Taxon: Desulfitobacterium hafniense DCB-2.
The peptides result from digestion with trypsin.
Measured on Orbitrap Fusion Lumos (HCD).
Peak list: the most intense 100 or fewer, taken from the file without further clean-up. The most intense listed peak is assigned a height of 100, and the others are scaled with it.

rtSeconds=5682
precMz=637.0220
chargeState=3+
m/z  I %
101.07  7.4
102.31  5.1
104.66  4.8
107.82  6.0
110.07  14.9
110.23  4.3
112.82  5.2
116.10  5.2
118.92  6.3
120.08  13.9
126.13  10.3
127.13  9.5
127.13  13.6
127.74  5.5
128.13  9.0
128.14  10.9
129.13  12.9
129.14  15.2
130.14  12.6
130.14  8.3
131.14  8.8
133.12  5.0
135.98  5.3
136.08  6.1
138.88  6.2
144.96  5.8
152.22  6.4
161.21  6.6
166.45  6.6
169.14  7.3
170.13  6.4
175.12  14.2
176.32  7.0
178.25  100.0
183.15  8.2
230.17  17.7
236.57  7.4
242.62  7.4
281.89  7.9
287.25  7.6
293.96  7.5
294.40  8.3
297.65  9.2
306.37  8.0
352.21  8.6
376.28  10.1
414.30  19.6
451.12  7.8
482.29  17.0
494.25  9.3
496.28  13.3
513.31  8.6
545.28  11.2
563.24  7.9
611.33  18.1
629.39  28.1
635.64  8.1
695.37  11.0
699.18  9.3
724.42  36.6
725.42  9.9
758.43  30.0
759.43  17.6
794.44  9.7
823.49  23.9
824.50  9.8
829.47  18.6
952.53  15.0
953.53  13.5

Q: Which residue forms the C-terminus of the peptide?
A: R (arginine).

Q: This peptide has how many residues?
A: 15 amino acid residues.

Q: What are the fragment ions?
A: y(1) +R at 175.12 | y(4) +GHL at 482.29 | y(5) +E at 611.33 | y(6) +L at 724.42 | y(7) +V at 823.49 | y(8) +E at 952.53 | b(2) +[TMT6plex]-AL at 414.30 | b(4) +SQ at 629.39 | b(5) +E at 758.43 | b(6) +A at 829.47 | y(5)-NH3++ at 297.65 | immonium Q at 101.07 | immonium H at 110.07 | tag ion at 230.17 | reporter ion at 126.13 | reporter ion at 127.13 | reporter ion at 127.13 | reporter ion at 128.13 | reporter ion at 128.14 | reporter ion at 129.13 | reporter ion at 129.14 | reporter ion at 130.14 | reporter ion at 130.14 | reporter ion at 131.14 | y(6) isotope at 725.42 | b(5) isotope at 759.43 | y(8) isotope at 953.53

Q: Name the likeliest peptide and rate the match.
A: [TMT6plex]-ALSQEAQEVLEGHLR
Probability: 99%

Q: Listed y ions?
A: y1, y4, y5, y6, y7 and y8.

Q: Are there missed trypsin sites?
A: None.